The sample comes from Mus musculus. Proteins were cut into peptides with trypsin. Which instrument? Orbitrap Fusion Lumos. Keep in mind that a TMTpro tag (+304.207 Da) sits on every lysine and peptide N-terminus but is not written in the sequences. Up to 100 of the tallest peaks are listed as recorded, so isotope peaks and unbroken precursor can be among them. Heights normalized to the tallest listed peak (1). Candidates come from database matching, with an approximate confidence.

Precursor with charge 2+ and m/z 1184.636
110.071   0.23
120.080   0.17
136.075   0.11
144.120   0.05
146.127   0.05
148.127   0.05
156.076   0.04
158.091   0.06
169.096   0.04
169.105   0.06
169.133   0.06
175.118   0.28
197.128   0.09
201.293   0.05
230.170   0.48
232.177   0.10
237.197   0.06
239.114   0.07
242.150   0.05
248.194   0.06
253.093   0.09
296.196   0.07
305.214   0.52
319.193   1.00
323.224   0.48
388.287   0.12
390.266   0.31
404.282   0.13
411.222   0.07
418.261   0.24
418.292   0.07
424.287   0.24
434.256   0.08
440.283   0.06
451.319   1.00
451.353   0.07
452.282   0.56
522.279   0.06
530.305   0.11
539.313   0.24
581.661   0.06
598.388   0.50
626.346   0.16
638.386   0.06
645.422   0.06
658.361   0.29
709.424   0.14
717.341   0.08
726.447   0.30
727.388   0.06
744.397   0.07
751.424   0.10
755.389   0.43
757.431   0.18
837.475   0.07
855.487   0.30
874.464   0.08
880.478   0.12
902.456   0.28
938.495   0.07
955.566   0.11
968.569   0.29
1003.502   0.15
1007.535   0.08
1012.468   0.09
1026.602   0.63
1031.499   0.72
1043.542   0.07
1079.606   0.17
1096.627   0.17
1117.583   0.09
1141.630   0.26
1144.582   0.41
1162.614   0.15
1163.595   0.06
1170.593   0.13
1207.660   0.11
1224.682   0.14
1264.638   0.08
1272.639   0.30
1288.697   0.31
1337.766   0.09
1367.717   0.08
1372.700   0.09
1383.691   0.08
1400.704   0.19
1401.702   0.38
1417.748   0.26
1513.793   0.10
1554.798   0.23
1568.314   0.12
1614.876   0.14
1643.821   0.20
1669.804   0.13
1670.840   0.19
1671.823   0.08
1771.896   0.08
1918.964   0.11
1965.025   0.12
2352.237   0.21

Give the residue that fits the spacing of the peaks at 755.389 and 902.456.
The two peaks differ by 147.067; this matches phenylalanine (F), residue mass 147.068.

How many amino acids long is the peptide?
14 residues.

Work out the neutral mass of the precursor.
The calculation (m/z − 1.00728) × 2 returns 2367.257 Da.

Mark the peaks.
120.080  imm F
305.214  whole tag
424.287  a1
451.319  y1
452.282  b1
539.313  b2
598.388  y2
626.346  b3
709.424  y3-17
726.447  y3
755.389  b4
837.475  y4-18
855.487  y4
874.464  a5
902.456  b5
968.569  y5
1003.502  a6
1031.499  b6
1079.606  y6-17
1096.627  y6
1144.582  b7
1207.660  y7-17
1224.682  y7
1272.639  b8
1337.766  y8
1372.700  a9
1400.704  b9
1513.793  b10

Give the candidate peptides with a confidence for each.
FSSEFELQQLEQFK
Probability correct: 0.99
Alternatives: none

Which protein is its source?
Aminopeptidase N (Anpep, P97449), residues 908 to 921.

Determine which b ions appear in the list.
b1, b2, b3, b4, b5, b6, b7, b8, b9 and b10.

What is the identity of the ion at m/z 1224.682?
m/z 1224.682 = y7; the last 7 residues (QQLEQFK), charge 1+.